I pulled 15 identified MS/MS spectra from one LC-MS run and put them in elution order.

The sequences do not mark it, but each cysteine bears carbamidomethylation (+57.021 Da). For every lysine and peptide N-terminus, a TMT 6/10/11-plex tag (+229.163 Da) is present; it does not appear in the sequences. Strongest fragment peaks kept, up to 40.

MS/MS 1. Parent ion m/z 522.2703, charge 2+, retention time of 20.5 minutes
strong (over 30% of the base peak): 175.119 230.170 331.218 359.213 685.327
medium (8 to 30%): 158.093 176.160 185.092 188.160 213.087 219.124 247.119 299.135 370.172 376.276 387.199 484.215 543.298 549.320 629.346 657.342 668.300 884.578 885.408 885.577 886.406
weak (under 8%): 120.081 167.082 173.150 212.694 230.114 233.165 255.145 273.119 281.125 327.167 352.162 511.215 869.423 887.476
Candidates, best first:
1) EPSNPDR (confidence 0.95)
Peak labels: y1-NH3+ 158.093, internal-PS-H2O 167.082, y1+ 175.119, internal-PS 185.092, internal-PD 213.087, cleaved tag 230.170, y2-NH3+ 273.119, internal-PSN-H2O 281.125, internal-PSN 299.135, a1+ 331.218, b1+ 359.213, y3-NH3+ 370.172, y3+ 387.199, y4-NH3+ 484.215, internal-PSNPD 511.215, b3+ 543.298, a4+ 629.346, b4+ 657.342, y6-NH3+ 668.300, y6+ 685.327, b6+ 869.423

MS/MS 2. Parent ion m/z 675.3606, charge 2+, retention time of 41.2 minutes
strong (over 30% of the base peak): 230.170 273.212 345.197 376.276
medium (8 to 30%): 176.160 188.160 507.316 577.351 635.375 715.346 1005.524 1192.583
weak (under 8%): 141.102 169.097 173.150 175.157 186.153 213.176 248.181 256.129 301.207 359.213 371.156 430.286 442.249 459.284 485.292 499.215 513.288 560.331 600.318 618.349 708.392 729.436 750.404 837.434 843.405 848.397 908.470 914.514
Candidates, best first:
1) DPASDQMK (confidence 0.99)
Peak labels: internal-PA-CO 141.102, internal-PA 169.097, cleaved tag 230.170, internal-PAS 256.129, b1+ 345.197, internal-PASD 371.156, y1+ 376.276, b2+ 442.249, a3+ 485.292, internal-PASDQ 499.215, y2+ 507.316, b3+ 513.288, b4+ 600.318, y3-NH3+ 618.349, y3+ 635.375, b5+ 715.346, y4+ 750.404, y5+ 837.434, b6+ 843.405, y6+ 908.470, y7+ 1005.524

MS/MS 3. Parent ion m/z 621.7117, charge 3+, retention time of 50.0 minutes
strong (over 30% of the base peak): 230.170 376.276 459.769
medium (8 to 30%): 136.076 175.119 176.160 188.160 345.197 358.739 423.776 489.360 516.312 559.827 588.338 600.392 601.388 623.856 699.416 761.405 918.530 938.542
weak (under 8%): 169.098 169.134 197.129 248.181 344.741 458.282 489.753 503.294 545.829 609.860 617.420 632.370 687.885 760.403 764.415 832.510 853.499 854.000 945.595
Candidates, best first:
1) KESDLSGAQIK (confidence 0.99)
Peak labels: cleaved tag 230.170, b2++ 358.739, y1+ 376.276, b4++ 459.769, y2+ 489.360, b5++ 516.312, b6++ 559.827, b7++ 588.338, y3-NH3+ 600.392, y3+ 617.420, b8++ 623.856, b9++ 687.885, y6+ 832.510, b4+ 918.530, y7+ 945.595

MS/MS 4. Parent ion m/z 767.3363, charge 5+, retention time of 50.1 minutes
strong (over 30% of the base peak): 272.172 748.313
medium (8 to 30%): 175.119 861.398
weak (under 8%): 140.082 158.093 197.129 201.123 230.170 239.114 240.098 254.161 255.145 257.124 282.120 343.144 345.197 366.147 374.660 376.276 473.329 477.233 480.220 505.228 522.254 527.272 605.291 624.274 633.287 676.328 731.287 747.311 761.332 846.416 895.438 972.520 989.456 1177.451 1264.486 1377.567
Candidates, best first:
1) DCQDIQQLDSEENDHQLSGDDEHGSHVQDPR (confidence 0.90)
Peak labels: y1-NH3+ 158.093, y1+ 175.119, internal-LS 201.123, cleaved tag 230.170, y2-H2O+ 254.161, y2-NH3+ 255.145, internal-QQ 257.124, y2+ 272.172, internal-HGS 282.120, b1+ 345.197, a2+ 477.233, internal-HVQD 480.220, b2+ 505.228, a3+ 605.291, b3+ 633.287, b4-NH3+ 731.287, b4+ 748.313, b5+ 861.398, y8+ 895.438, b6+ 989.456

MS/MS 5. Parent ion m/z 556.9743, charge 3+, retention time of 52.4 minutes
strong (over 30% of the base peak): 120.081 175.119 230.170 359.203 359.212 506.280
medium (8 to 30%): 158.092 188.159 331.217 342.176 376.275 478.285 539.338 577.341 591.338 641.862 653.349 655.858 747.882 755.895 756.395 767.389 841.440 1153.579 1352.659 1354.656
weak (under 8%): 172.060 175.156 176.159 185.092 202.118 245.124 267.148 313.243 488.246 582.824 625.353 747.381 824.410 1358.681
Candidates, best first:
1) EFFNGKEPSR (confidence 0.99)
Peak labels: immonium F 120.081, y1-NH3+ 158.092, y1+ 175.119, internal-PS 185.092, cleaved tag 230.170, y2-NH3+ 245.124, a1+ 331.217, y3-NH3+ 342.176, y3+ 359.203, b1+ 359.212, a2+ 478.285, y4+ 488.246, b2+ 506.280, b6-NH3++ 582.824, b6++ 591.338, a3+ 625.353, b3+ 653.349, b7++ 655.858, b4+ 767.389, b5+ 824.410

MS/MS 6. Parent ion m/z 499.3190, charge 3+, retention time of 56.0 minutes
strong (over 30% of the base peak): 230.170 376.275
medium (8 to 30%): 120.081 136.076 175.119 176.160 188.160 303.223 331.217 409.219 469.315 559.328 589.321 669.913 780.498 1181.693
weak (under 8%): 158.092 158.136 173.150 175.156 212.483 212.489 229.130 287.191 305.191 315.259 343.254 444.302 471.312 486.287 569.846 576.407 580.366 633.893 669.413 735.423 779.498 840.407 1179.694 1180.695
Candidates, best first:
1) TLDGFKK (confidence 0.95)
Peak labels: immonium F 120.081, cleaved tag 230.170, a1+ 303.223, b1+ 331.217, y1+ 376.275, b2+ 444.302, y4++ 469.315, b3+ 559.328

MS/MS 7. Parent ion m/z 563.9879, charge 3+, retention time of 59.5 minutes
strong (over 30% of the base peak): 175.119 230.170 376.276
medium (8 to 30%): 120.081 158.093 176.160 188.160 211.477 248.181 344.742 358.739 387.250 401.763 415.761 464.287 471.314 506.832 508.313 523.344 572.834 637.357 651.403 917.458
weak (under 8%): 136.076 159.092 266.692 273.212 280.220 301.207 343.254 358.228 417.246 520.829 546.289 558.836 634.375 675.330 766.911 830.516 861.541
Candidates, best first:
1) AKDLEEELER (confidence 0.99)
Peak labels: y1-NH3+ 158.093, y1+ 175.119, cleaved tag 230.170, a1+ 273.212, b1+ 301.207, b3++ 387.250, y3+ 417.246, b5++ 508.313, y4+ 546.289, b6++ 572.834, b7++ 637.357, y5+ 675.330, y7+ 917.458

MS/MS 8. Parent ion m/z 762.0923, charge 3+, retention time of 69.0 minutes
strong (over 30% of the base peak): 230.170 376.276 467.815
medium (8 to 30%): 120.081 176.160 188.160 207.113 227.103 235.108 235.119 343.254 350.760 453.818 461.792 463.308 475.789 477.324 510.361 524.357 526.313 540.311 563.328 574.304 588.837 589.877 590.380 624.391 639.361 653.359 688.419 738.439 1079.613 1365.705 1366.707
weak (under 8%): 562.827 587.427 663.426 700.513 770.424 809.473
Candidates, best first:
1) KFSEEPEVAANFTK (confidence 0.90)
Peak labels: immonium F 120.081, cleaved tag 230.170, y1+ 376.276, b4++ 475.789, y2+ 477.324, b5++ 540.311, b1+ 587.427, b6++ 588.837, y3+ 624.391, b7++ 653.359, y4+ 738.439, y5+ 809.473, b5+ 1079.613

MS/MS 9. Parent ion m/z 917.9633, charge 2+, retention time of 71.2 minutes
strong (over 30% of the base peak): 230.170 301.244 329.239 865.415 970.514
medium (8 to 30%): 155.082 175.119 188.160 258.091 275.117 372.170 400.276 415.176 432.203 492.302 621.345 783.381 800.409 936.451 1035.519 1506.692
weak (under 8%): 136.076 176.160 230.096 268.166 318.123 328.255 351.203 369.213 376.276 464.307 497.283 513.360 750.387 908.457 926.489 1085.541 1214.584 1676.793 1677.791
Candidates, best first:
1) VYEEDAVPGLTPCR (confidence 0.99)
Peak labels: immonium Y 136.076, internal-PG 155.082, y1+ 175.119, internal-PC-CO 230.096, cleaved tag 230.170, internal-PC 258.091, internal-AVP 268.166, a1+ 301.244, y2-NH3+ 318.123, b1+ 329.239, internal-PGLT 369.213, y3-NH3+ 415.176, y3+ 432.203, a2+ 464.307, b2+ 492.302, b3+ 621.345, b4+ 750.387, y7-NH3+ 783.381, y7+ 800.409, b5+ 865.415, a6+ 908.457, b6+ 936.451, y9+ 970.514, b7+ 1035.519, y10+ 1085.541, y11+ 1214.584, y13+ 1506.692

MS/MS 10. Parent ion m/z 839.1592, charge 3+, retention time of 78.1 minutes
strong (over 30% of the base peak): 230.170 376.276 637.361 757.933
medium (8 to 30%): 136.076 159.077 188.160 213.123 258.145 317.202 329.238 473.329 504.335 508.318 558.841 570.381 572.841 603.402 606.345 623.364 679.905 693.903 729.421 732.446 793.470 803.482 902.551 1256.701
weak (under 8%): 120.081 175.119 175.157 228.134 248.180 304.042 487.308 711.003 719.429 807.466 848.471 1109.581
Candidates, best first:
1) SVGKANEELAGVVAEVQK (confidence 0.99)
Peak labels: internal-VQ 228.134, cleaved tag 230.170, b1+ 317.202, y1+ 376.276, y2-NH3+ 487.308, y2+ 504.335, b6++ 508.318, b7++ 572.841, y3+ 603.402, b8++ 637.361, b9++ 693.903, b10++ 729.421, y4+ 732.446, b11++ 757.933, y5+ 803.482, b12++ 807.466, y6+ 902.551

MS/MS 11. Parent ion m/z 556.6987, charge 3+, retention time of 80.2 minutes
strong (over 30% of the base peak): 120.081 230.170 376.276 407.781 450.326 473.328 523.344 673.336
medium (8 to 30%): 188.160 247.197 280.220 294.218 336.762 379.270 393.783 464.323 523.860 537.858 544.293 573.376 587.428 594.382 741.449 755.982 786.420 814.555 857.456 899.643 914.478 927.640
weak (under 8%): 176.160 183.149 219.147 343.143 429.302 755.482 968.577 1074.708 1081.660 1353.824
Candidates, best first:
1) KIGGIFAFK (confidence 0.99)
Peak labels: immonium F 120.081, cleaved tag 230.170, b1++ 294.218, y1+ 376.276, b3++ 379.270, b4++ 407.781, b5++ 464.323, y2+ 523.344, b6++ 537.858, b7++ 573.376, b1+ 587.428, y3+ 594.382, y4+ 741.449, b4+ 814.555, a5+ 899.643, b5+ 927.640, y7+ 968.577, b6+ 1074.708, y8+ 1081.660

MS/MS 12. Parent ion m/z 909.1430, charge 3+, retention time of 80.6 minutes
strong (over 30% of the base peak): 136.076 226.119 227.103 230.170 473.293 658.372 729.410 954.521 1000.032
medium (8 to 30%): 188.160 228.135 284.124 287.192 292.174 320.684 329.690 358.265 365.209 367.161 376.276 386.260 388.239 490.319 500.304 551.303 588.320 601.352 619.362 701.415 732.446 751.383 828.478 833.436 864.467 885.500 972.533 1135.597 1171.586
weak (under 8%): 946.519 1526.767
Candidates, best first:
1) GVNTGAVGSYIYDKDPEGTVQP (confidence 0.99)
Peak labels: immonium Y 136.076, y2-H2O+ 226.119, y2-NH3+ 227.103, internal-VQ 228.135, cleaved tag 230.170, internal-PEG 284.124, b1+ 287.192, a2+ 358.265, b2+ 386.260, internal-DK 473.293, b3+ 500.304, internal-DKD 588.320, b4+ 601.352, b5+ 658.372, a6+ 701.415, b6+ 729.410, internal-YDKD 751.383, b7+ 828.478, b8+ 885.500, b9-H2O+ 954.521, b9+ 972.533, b15++ 1000.032, b10+ 1135.597, b13+ 1526.767

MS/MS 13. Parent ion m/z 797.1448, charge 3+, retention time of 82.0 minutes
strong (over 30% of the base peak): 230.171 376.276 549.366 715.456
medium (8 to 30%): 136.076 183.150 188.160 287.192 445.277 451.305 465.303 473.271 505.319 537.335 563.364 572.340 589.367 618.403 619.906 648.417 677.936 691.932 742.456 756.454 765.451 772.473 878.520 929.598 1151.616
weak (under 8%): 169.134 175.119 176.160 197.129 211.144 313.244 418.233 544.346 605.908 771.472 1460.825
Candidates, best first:
1) GWVKPVIGSEYPLEK (confidence 0.99)
Peak labels: immonium Y 136.076, internal-PV-CO 169.134, internal-PL-CO 183.150, internal-PV 197.129, internal-PL 211.144, cleaved tag 230.171, b1+ 287.192, y1+ 376.276, a2+ 445.277, b4++ 465.303, b2+ 473.271, y2+ 505.319, a3+ 544.346, b6++ 563.364, b3+ 572.340, y3+ 618.403, b7++ 619.906, b8++ 648.417, b9++ 691.932, y4+ 715.456, b10++ 756.454, y5+ 878.520, b4+ 929.598, y8+ 1151.616, y11+ 1460.825

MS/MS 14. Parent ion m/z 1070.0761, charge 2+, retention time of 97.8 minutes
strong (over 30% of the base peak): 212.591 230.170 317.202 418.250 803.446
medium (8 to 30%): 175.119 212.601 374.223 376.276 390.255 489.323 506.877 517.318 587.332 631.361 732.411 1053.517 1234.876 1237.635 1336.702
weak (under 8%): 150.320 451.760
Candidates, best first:
1) STVNTAVALTLACFGTQR (confidence 0.99)
Peak labels: y1+ 175.119, cleaved tag 230.170, b1+ 317.202, a2+ 390.255, b2+ 418.250, a3+ 489.323, b3+ 517.318, b4+ 631.361, b5+ 732.411, b6+ 803.446, y9+ 1053.517, y11+ 1237.635, y12+ 1336.702

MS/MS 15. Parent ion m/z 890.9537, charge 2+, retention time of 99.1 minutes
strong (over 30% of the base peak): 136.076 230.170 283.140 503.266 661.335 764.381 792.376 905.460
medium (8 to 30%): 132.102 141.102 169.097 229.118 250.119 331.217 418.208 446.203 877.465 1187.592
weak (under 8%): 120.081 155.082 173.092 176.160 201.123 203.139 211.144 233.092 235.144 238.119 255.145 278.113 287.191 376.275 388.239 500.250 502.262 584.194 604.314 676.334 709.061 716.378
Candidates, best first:
1) TGDTGMLPANYVEAI (confidence 0.99)
Peak labels: y1+ 132.102, immonium Y 136.076, internal-PA-CO 141.102, internal-PA 169.097, internal-VE-CO 201.123, y2+ 203.139, internal-LP 211.144, internal-VE 229.118, cleaved tag 230.170, internal-NY-CO 250.119, internal-NY 278.113, internal-PAN 283.140, b1+ 331.217, b2+ 388.239, internal-PANY 446.203, b3+ 503.266, b4+ 604.314, b5+ 661.335, a6+ 764.381, b6+ 792.376, a7+ 877.465, b7+ 905.460, b10+ 1187.592

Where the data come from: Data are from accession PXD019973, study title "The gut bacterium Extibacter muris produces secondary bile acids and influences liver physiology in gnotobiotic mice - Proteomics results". The sample was sourced from Mus musculus. The peptides result from digestion with trypsin. Spectra were acquired on Q Exactive HF.